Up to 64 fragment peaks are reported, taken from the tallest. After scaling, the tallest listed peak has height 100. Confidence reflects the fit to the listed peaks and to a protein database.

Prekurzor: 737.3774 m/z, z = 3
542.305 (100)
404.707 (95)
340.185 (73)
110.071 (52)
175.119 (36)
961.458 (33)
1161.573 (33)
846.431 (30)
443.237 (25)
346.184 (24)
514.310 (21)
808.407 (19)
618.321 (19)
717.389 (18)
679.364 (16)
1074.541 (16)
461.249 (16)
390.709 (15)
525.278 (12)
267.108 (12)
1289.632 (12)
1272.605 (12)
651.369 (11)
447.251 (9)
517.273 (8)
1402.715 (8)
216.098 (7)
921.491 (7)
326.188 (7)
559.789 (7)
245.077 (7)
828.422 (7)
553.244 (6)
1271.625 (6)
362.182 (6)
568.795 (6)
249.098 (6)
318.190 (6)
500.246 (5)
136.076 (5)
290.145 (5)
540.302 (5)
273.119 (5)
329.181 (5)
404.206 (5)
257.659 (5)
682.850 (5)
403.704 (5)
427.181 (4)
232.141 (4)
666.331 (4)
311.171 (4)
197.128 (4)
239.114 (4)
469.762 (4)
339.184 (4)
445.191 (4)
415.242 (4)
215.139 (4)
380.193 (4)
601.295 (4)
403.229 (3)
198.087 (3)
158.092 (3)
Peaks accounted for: 175.12: y1, 290.15: y2, 403.23: y3, 517.27: y4, 618.32: y5, 717.39: y6, 846.43: y7, 961.46: y8, 1074.54: y9, 1161.57: y10, 1289.63: y11, 1402.72: y12, 232.14: b1, 346.18: b2, 443.24: b3, 542.31: b4, 679.36: b5, 340.19: b5 2+, 808.41: b6, 404.71: b6 2+, 921.49: b7, 461.25: b7 2+, 525.28: b8 2+, 568.80: b9 2+, 682.85: b11 2+, 158.09: y1-NH3, 273.12: y2-NH3, 500.25: y4-NH3, 601.30: y5-NH3, 828.42: y7-H2O, 1271.63: y11-H2O, 1272.61: y11-NH3, 559.79: b9-H2O 2+, 318.19: a2, 415.24: a3, 514.31: a4, 651.37: a5, 197.13: internal-PV, 198.09: internal-QS-H2O, 216.10: internal-QS, 239.11: internal-HE-CO, 245.08: internal-DE, 249.10: internal-HE-H2O, 267.11: internal-HE, 311.17: internal-NPV, 329.18: internal-IQS, 362.18: internal-HEI-H2O, 380.19: internal-HEI, 445.19: internal-SLDE, 110.07: imm(H)
Best hit: (itraq4)-SNPVHEIQSLDEVTNLDR (0.99)
Mods: an iTRAQ 4-plex tag on the N-terminus; Monoisotopic mass: 2209.1097 Da; Intensity explained: 91%; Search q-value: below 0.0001; Neutral mass: 2209.110 Da

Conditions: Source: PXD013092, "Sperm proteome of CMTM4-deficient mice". Taxon: Mus musculus. Sample details: material: sperm; itraq mix: Cmtm4 knockout and wild type. The proteins were cleaved with trypsin. MS instrument: Q Exactive.